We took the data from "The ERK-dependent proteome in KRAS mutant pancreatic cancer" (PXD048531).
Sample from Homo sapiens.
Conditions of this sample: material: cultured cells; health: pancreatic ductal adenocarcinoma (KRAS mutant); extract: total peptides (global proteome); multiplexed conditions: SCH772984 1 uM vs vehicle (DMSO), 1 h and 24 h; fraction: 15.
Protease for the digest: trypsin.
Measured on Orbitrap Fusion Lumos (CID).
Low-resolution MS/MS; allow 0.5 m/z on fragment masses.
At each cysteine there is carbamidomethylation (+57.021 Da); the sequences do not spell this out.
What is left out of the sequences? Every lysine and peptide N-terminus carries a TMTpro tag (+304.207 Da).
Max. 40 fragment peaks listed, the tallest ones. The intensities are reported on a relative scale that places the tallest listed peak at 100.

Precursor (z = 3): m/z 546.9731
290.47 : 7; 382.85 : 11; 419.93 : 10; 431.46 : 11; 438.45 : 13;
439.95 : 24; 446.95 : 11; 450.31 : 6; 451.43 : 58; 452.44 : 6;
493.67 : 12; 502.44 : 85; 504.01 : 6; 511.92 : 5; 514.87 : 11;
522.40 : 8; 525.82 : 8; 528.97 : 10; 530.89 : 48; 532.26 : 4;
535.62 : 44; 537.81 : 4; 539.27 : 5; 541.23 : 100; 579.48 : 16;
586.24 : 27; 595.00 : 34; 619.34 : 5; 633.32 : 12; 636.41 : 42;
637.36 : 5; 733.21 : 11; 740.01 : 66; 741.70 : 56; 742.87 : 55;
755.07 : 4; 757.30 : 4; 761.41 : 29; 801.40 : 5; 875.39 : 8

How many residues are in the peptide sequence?
The peptide has 10 residues.

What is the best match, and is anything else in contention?
AEGAQNQGQK
ID confidence: 99%

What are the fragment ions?
y_4++: 382.85
b_6++: 438.45
y_5++: 439.95
y_1: 451.43
y_1 isotope: 452.44
b_7++: 502.44
y_6++: 504.01
b_8++: 530.89
y_7++: 539.27
precursor-H2O+++: 541.23
y_2: 579.48
b_9++: 595.00
y_3-NH3: 619.34
b_4: 633.32
y_3: 636.41
y_3 isotope: 637.36
b_5: 761.41
b_6: 875.39